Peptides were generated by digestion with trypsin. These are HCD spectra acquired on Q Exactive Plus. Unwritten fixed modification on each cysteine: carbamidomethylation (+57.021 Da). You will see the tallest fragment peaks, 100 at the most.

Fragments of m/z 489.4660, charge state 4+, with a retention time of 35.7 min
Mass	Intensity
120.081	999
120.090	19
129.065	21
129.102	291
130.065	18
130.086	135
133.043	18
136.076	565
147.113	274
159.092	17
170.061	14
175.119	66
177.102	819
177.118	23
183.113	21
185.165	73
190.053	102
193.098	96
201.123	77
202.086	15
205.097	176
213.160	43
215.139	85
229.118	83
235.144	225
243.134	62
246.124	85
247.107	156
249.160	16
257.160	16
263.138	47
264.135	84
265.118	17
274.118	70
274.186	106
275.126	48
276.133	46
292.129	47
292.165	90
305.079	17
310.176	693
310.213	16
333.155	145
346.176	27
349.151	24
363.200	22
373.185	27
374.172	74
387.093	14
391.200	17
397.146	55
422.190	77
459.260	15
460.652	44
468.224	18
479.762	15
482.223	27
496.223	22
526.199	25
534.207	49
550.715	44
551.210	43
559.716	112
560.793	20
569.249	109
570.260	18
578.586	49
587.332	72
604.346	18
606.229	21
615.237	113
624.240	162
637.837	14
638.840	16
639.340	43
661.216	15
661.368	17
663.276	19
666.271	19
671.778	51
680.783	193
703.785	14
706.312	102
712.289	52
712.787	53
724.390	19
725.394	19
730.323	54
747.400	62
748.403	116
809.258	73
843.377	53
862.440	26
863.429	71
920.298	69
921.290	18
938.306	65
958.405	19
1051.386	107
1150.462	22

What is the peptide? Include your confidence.
GFQYVLECDHHSGDYK
Match probability: 99%

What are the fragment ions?
| m/z | ion |
|---|---|
| 147.113 | y(1) |
| 310.176 | y(2) |
| 482.223 | y(4) |
| 569.249 | y(5) |
| 706.312 | y(6) |
| 843.377 | y(7) |
| 422.190 | y(7)^2 |
| 958.405 | y(8) |
| 559.716 | y(9)^2 |
| 624.240 | y(10)^2 |
| 680.783 | y(11)^2 |
| 730.323 | y(12)^2 |
| 205.097 | b(2) |
| 333.155 | b(3) |
| 496.223 | b(4) |
| 129.102 | y(1)-H2O |
| 130.086 | y(1)-NH3 |
| 292.165 | y(2)-H2O |
| 550.715 | y(9)-H2O^2 |
| 551.210 | y(9)-NH3^2 |
| 615.237 | y(10)-H2O^2 |
| 671.778 | y(11)-H2O^2 |
| 177.102 | a(2) |
| 468.224 | a(4) |
| 185.165 | internal VL-CO |
| 213.160 | internal VL |
| 215.139 | internal LE-CO |
| 235.144 | internal YV-CO |
| 243.134 | internal LE |
| 263.138 | internal YV |
| 264.135 | internal QY-CO |
| 275.126 | internal HH |
| 276.133 | internal FQ |
| 292.129 | internal QY |
| 391.200 | internal QYV |
| 397.146 | internal HSGD |
| 120.081 | imm. F |
| 133.043 | imm. C(cam) |
| 136.076 | imm. Y |

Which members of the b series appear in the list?
b2, b3 and b4.